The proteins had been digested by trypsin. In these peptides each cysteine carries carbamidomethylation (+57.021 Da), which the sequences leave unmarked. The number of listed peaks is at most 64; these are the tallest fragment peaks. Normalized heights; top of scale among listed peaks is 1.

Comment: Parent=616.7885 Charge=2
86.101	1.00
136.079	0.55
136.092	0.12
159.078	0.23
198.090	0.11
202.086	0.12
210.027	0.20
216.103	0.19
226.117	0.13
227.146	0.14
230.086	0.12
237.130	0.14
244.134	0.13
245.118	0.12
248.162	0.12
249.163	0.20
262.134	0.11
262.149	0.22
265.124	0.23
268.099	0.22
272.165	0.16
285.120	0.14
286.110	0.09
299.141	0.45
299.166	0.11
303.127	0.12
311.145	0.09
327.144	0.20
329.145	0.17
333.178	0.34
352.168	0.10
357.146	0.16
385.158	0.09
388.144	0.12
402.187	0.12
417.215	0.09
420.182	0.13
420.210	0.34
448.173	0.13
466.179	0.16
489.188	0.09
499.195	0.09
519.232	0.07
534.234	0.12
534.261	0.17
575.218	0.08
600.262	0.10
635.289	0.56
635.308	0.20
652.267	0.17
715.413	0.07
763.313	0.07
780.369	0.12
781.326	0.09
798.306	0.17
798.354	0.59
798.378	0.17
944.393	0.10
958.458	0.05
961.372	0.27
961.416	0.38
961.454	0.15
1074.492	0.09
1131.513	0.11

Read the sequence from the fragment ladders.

A precursor at m/z 616.7885 with charge 2+ means a neutral mass of 1231.562 Da.

y series, read from the C-terminus, starting from water plus a proton (19.018):
y 333.178: +314.160 = a gap (could be K + W, in either order)
y 420.210: +87.032 = S
y 534.261: +114.051 = N
y 635.308: +101.047 = T
y 798.354: +163.046 = Y
y 961.416: +163.062 = Y
y 1074.492: +113.076 = L/I
y 1131.513: +57.021 = G
From the final y ion to the full peptide (MH+): 101.06 = T

The b ions, taken from the N-terminus, build up from a proton (1.007):
b2 159.078: +158.071 = a gap (could be A + S, or G + T, in either order)
b3 272.165: +113.087 = L/I

Putting the steps together: TGLYYTNS{314.160}. This is not a full sequence. L is written for L/I.

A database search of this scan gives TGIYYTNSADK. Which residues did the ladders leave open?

314.160: ADK, 314.159 by calculation
Whole peptide: calculated 1231.572 Da, measured 1231.562.

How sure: secure, 99%
Annotated peaks: 159.078 [b2], 244.134 [y2-H2O], 272.165 [b3], 333.178 [y3], 417.215 [b4-H2O], 420.210 [y4], 534.261 [y5], 635.308 [y6], 781.326 [y7-NH3], 798.354 [y7], 944.393 [y8-NH3], 961.416 [y8], 1074.492 [y9], 1131.513 [y10]